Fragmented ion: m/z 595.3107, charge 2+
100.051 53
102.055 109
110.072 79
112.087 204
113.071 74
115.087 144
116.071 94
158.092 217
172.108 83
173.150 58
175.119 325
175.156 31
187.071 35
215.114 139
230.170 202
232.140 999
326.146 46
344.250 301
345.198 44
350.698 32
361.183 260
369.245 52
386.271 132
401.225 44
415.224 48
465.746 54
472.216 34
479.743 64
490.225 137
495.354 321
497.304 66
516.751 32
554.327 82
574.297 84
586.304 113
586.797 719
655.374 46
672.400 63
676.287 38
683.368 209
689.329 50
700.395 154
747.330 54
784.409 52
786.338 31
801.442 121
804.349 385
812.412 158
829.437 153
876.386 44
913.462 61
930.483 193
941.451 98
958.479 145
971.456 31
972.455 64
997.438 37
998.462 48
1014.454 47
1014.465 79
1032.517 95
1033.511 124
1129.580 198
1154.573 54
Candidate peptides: {"(+229.16)-RGAGEEEGR": "high, 99%"}
Mods: a TMT 6/10/11-plex tag on the N-terminus; Theoretical neutral mass: 1188.6050 Da; Explained intensity: 69%; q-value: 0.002; Source protein: Tyrosine-protein kinase ABL1 (ABL1, P00519); Organism: Homo sapiens
Assigned peaks:
mz,ion
102.055,immonium E
112.087,immonium R-NH3
158.092,y_1-NH3
175.119,y_1
187.071,internal GE
215.114,y_2-NH3
230.170,whole tag
232.140,y_2
350.698,b_5²⁺
361.183,y_3
386.271,b_1
415.224,b_6²⁺
472.216,y_4-H2O
479.743,b_7²⁺
490.225,y_4
497.304,b_3-NH3
554.327,b_4-NH3
586.304,precursor-H2O²⁺
586.797,precursor-NH3²⁺
672.400,a_5
676.287,y_6
683.368,b_5-NH3
700.395,b_5
747.330,y_7
786.338,y_8-H2O
801.442,a_6
804.349,y_8
812.412,b_6-NH3
829.437,b_6
930.483,a_7
941.451,b_7-NH3
958.479,b_7

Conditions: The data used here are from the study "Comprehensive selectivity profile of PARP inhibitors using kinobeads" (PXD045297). organism=Homo sapiens. Lysate mix (HEK293, K-562, placenta, HepG2) incubated with kinobeads and inhibitor dose series (30 uM start, 5-fold dilution); TMT labelled, no offline fractionation, Orbitrap LC-MS/MS. The sample: material: lysate mix of HEK293, K-562, HepG2 cells and placenta; method: kinobeads pull-down, TMT labelled. The protease used was trypsin.